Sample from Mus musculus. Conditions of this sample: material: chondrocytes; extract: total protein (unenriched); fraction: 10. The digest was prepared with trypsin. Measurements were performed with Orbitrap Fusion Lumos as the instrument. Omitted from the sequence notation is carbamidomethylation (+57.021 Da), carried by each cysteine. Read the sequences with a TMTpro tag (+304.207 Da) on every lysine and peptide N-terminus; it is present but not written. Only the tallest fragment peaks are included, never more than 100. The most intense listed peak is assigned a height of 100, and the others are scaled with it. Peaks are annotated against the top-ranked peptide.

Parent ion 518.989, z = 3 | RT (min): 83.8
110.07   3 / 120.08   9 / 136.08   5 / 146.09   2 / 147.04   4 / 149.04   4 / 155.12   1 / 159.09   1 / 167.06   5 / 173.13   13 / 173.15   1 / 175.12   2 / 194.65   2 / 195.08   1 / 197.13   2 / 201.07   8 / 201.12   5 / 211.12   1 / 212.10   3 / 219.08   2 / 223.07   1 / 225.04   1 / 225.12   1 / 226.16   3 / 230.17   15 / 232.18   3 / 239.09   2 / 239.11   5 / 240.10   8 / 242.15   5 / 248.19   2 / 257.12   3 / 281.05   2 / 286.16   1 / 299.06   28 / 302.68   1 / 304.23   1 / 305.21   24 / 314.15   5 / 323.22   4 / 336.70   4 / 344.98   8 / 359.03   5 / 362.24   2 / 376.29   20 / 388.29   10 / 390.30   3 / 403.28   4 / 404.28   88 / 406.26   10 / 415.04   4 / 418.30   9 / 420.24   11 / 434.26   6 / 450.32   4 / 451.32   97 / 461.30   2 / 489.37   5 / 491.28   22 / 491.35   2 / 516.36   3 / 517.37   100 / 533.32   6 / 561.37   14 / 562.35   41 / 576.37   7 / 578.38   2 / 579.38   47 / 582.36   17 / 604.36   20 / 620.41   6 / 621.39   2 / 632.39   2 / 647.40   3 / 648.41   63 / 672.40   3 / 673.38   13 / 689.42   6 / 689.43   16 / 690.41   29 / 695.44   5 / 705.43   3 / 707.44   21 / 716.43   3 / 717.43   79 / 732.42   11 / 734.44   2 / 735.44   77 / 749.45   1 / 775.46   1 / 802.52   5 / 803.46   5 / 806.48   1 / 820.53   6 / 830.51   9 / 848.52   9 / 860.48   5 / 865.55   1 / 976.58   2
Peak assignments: 451.32 y1 +K, 226.16 y1 2+, 579.38 y2 +Q, 707.44 y3 +Q, 820.53 y4 +L, 404.28 b1 +V, 517.37 b2 +I, 648.41 b3 +M, 735.44 b4 +S, 848.52 b5 +L, 976.58 b6 +Q, 561.37 y2-H2O, 562.35 y2-NH3, 689.43 y3-H2O, 690.41 y3-NH3, 717.43 b4-H2O, 830.51 b5-H2O, 376.29 a1, 489.37 a2, 620.41 a3, 173.13 int(SL-CO), 201.07 int(MS-H2O), 201.12 int(SL), 219.08 int(MS), 242.15 int(LQ), 257.12 int(QQ), 305.21 tag ion
Candidate sequences:
#1 VIMSLQQK (confidence 99%)
Modifications: only the fixed ones
Molecular formula: C57[13C]14H125N13[15N]4O18S
Monoisotopic mass: 1553.9460 Da
Share of listed intensity explained: 69%
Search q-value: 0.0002
Protein match: Calpain-6 (Capn6, O35646)
Taxon: Mus musculus
Measured neutral mass: 1553.945 Da